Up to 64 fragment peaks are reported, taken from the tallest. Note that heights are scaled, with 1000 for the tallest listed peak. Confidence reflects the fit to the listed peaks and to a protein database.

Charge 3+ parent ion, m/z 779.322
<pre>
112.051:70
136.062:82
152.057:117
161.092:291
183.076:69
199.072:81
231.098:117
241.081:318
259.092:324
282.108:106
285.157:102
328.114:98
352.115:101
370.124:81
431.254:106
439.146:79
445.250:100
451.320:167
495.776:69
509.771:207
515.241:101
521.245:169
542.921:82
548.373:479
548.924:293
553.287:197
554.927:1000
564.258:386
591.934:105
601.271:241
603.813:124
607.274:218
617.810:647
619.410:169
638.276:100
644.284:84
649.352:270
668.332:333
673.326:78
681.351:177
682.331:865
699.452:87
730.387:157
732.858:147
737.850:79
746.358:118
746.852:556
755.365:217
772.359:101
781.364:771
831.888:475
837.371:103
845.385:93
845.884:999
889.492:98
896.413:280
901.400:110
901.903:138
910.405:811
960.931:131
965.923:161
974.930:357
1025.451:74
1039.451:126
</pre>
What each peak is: b11-98^2 (845.884); b8^2 (682.331); b12-98^2 (910.405); b10-98^2 (781.364); b7^2 (617.810); b9^2 (746.852); b13-98^2 (974.930); internal EE (259.092); internal EE-18 (241.081); y2 (161.092); b5^2 (509.771); b6^2 (553.287); b14-98^2 (1039.451); internal EE-28 (231.098); b4^2 (445.250); b4 (889.492); b9-18^2 (737.850); b8-18^2 (673.326)
Best candidate: [+304.2071]-RQYHESEEES[+79.9663]EEEEAA
Posterior probability: 99%
Modified residues: a TMTpro tag on the N-terminus and phosphorylation on S10 | Calculated monoisotopic mass: 2334.9450 Da | Share of listed intensity explained: 46% | Bond coverage: 7 of 15 | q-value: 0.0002 | Protein's organism: Homo sapiens

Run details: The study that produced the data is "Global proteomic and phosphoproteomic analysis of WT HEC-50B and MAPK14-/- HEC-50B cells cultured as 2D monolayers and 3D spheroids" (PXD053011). Biological source: Homo sapiens. Sample details: strain: HEC-50B; material: cells; time: 12 days culture; extract: phosphopeptides (Fe-NTA enrichment); mixed conditions: wild type and MAPK14 knockout, 2D monolayer and 3D spheroid; fraction: 1. Proteins were subjected to digestion with trypsin. Mass spectrometer: Orbitrap Exploris 480. Fragmentation method: HCD.